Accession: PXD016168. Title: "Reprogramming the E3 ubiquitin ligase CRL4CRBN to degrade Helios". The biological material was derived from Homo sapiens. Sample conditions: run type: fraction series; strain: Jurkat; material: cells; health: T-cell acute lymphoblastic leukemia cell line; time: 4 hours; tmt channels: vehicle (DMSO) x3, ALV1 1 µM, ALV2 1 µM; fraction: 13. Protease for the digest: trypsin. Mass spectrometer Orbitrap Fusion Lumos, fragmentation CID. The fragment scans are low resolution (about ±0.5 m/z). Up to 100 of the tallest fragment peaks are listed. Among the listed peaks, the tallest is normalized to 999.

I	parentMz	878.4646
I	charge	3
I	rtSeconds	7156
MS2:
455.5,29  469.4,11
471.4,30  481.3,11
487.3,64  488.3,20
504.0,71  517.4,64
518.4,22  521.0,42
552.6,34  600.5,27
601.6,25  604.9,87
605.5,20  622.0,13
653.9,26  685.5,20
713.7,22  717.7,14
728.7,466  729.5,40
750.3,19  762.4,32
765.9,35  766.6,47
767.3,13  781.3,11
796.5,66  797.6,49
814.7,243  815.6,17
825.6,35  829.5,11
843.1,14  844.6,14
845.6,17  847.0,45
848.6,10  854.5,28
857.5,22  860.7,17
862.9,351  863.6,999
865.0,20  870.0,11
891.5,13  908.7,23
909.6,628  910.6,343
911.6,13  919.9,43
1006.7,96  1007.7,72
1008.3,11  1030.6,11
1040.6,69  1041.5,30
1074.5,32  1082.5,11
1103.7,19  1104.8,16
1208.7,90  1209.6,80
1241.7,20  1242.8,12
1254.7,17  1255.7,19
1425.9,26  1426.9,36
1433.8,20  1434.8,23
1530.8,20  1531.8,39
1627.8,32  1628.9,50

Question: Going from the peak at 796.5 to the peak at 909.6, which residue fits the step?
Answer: The two peaks differ by 113.1; this matches leucine or isoleucine (L/I), residue mass 113.1.

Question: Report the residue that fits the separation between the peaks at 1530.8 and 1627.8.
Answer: The separation is 97.0, consistent with proline (P) at residue mass 97.1.

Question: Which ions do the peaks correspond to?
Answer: 471.4 = y4, 600.5 = y5 +E, 1040.6 = y9, 521.0 = y9^2, 1208.7 = y11 +PA, 604.9 = y11^2, 1433.8 = y13 +PQ, 1530.8 = y14 +P, 765.9 = y14^2, 1627.8 = y15 +P, 814.7 = y15^2, 862.9 = y16^2 +P, 487.3 = b3 +(+229.16)-ASV, 796.5 = b6 +PPD, 909.6 = b7 +L, 1006.7 = b8 +P, 1425.9 = b12, 488.3 = b3 isotope, 910.6 = b7 isotope, 1007.7 = b8 isotope, 1041.5 = y9 isotope, 1209.6 = y11 isotope, 1434.8 = y13 isotope

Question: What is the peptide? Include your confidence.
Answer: {"(+229.16)-ASVPPDLPPPPQPAPVDEEPQAR": "99%"}

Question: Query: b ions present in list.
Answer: b3, b6, b7, b8 and b12.

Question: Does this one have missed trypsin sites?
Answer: It has none.

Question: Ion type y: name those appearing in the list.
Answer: y4, y5, y9, y11, y13, y14, y15 and y16.

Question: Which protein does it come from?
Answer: Msx2-interacting protein (SPEN, Q96T58), residues 2425 to 2447.